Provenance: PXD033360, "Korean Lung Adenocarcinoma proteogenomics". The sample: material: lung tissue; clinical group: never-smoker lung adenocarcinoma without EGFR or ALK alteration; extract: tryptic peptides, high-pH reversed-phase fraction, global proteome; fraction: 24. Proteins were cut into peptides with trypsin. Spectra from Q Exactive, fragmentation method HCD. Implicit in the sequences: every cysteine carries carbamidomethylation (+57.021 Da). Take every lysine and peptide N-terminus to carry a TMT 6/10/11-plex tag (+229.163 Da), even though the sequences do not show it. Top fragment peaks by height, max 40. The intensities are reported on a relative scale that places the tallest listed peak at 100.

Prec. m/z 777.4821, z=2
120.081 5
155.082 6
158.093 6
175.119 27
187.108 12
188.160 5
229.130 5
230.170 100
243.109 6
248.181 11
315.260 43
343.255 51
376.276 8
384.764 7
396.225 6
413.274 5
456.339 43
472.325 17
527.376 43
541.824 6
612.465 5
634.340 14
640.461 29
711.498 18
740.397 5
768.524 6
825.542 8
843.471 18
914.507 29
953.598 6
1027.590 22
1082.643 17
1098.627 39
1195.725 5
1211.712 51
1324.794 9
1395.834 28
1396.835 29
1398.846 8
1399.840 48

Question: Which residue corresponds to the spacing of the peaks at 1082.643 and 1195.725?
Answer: The gap is 113.082, which matches leucine or isoleucine (L/I), residue mass 113.084.

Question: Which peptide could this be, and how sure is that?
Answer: ILAIAGGQELLAR
Match confidence: secure, 99%
Not ruled out: none in contention

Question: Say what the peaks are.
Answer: 175.12 [y1], 472.33 [y4], 843.47 [y8], 914.51 [y9], 1027.59 [y10], 1098.63 [y11], 1211.71 [y12], 343.26 [b1], 456.34 [b2], 527.38 [b3], 640.46 [b4], 711.50 [b5], 768.52 [b6], 825.54 [b7], 953.60 [b8], 1082.64 [b9], 1195.73 [b10], 158.09 [y1-NH3], 229.13 [y2-NH3], 315.26 [a1], 612.47 [a4], 243.11 [internal GGQ], 230.17 [tag ion]

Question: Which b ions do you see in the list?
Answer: b1, b2, b3, b4, b5, b6, b7, b8, b9 and b10.

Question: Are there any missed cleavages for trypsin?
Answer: No site was missed.